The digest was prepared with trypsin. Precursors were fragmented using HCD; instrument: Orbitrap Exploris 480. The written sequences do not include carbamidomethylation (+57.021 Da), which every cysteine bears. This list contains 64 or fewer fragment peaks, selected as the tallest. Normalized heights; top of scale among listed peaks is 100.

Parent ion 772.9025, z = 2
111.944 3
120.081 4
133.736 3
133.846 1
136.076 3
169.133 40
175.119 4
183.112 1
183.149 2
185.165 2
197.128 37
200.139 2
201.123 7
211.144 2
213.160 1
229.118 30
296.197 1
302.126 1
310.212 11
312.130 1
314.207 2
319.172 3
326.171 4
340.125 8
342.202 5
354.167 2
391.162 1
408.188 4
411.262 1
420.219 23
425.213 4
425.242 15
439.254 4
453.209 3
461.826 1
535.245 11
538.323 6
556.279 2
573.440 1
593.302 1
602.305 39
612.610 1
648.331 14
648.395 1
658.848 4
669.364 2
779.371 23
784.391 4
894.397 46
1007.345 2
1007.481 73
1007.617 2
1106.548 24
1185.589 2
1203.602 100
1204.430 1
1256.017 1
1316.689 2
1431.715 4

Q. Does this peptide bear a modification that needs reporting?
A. None.

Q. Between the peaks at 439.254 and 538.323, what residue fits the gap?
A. The gap equals 99.069 and corresponds to valine (V), which has a residue mass of 99.068.

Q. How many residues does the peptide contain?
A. Number of residues: 14.

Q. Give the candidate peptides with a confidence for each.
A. IDIPVLDMLDTGSR
Match confidence: 99%
Alternative assignments: n/a

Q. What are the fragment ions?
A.
m/z 1203.602: y11
m/z 1007.481: y9
m/z 894.397: y8
m/z 169.133: int. PV-CO
m/z 602.305: y11++
m/z 197.128: int. PV
m/z 229.118: b2
m/z 1106.548: y10
m/z 779.371: y7
m/z 420.219: y4
m/z 425.242: int. DIPV
m/z 648.331: y6
m/z 310.212: int. IPV
m/z 535.245: y5
m/z 201.123: a2
m/z 538.323: b5
m/z 342.202: b3
m/z 658.848: y12++
m/z 439.254: b4
m/z 175.119: y1
m/z 326.171: int. DIP
m/z 1431.715: y13
m/z 319.172: y3
m/z 183.149: int. IP-CO
m/z 669.364: int. PVLDML
m/z 1185.589: y11-H2O
m/z 211.144: int. IP
m/z 1316.689: y12
m/z 314.207: a3
m/z 556.279: int. PVLDM
m/z 185.165: int. VL-CO
m/z 213.160: int. VL
m/z 411.262: a4
m/z 593.302: y11-H2O++

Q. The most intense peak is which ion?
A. m/z 1203.602 is labelled y11, which refers to the last 11 residues (PVLDMLDTGSR), charge 1+.

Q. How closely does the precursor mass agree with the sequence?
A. Theoretical m/z = 772.9031, thus error = -0.7 ppm.

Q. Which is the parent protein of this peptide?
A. BnaC04g26720D protein (BnaC04g26720D, A0A078FLN7, Brassica napus), residues 79 to 92 (shared; other genes: 4).